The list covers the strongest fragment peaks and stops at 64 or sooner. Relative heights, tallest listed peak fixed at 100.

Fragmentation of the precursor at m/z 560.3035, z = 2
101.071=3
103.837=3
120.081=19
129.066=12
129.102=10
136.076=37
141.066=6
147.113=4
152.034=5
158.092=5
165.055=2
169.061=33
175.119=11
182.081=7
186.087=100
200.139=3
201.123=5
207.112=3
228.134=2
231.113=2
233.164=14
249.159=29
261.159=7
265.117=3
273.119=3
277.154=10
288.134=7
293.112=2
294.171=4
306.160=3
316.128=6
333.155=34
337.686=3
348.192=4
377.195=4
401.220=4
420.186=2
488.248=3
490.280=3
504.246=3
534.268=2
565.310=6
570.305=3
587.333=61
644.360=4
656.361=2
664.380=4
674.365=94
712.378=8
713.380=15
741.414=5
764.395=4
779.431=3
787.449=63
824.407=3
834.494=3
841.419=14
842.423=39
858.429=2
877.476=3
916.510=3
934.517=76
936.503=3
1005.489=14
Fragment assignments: imm Q = 101.071 | imm F = 120.081 | a2 = 158.092 | b2-NH3 = 169.061 | y1 = 175.119 | b2 = 186.087 | int. LS = 201.123 | int. FL-CO = 233.164 | int. FL = 261.159 | y5++ = 294.171 | y2 = 306.160 | b3-NH3 = 316.128 | b3 = 333.155 | y6++ = 337.686 | int. FLS = 348.192 | y3 = 377.195 | y4 = 490.280 | y5-NH3 = 570.305 | y5 = 587.333 | y6-H2O = 656.361 | y6 = 674.365 | y7 = 787.449 | y8-H2O = 916.510 | y8 = 934.517
Hits:
1. GQFLSPLAMR: very high
Mass error: +1.6 ppm
Intensity explained: 65%
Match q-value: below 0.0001
Precursor neutral mass: 1118.592 Da
Order taken from the database: G1-Q2

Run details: The proteins had been digested by trypsin. MS2 spectra: HCD, acquired on Orbitrap Exploris 480.